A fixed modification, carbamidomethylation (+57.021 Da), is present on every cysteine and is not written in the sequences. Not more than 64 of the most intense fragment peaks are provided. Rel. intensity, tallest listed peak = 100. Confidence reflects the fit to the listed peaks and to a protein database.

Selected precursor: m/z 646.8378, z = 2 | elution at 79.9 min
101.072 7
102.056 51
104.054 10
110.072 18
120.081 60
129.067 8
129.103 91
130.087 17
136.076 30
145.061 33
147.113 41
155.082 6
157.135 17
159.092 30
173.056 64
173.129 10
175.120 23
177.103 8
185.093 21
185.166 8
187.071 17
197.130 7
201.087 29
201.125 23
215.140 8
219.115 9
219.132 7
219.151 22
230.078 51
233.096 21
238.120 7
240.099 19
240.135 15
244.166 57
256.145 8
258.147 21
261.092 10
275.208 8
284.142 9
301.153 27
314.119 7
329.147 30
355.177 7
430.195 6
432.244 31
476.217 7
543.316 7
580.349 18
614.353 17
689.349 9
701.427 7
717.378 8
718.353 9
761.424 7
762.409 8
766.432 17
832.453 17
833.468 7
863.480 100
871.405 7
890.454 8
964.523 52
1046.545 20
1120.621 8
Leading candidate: [Carbamyl]-EGVTPWASFKK
Probability correct: 0.90
Calculated monoisotopic mass: 1291.6561 Da
Explained intensity: 63%
Bonds covered: 9 of 10
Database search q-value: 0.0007
From protein: A-kinase anchor protein 12 (AKAP12, Q02952)
Precursor neutral mass: 1291.661 Da
Ions assigned: 863.480 [y7], 129.103 [y1-18], 173.056 [b1], 120.081 [immonium F], 964.523 [y8], 102.056 [immonium E], 230.078 [b2], 147.113 [y1], 145.061 [a1], 432.244 [y7^2], 159.092 [immonium W], 329.147 [b3], 301.153 [a3], 201.125 [internal VT], 258.147 [internal GVT], 580.349 [y5], 766.432 [y6], 130.087 [y1-17], 240.135 [internal GVT-18], 173.129 [internal VT-28], 284.142 [internal PW], 1120.621 [y10], 717.378 [internal PWASFK], 256.145 [internal PW-28], 275.208 [y2], 871.405 [b8], 355.177 [internal PWA], 430.195 [b4]

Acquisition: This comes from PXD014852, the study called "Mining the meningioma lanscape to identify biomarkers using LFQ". Species: Homo sapiens. Label-free global proteomics of surgically resected meningioma tissue and non-tumor controls (dura and arachnoid mater) from individual patients, analysed by WHO grade and radiological parameters to find prognostic markers. This deposit contains a single run from a meningioma tissue sample. Snap-frozen tissue washed in PBS, lysed in 8 M urea with sonication, trypsin digested, C18 cleanup; 1 µg peptides on nano-LC Q Exactive, 240 min gradient, label-free DDA. Recorded for this sample: material: brain tumor tissue; clinical group: meningioma. For digestion, trypsin was used. Spectra were acquired by HCD fragmentation; the instrument was Q Exactive.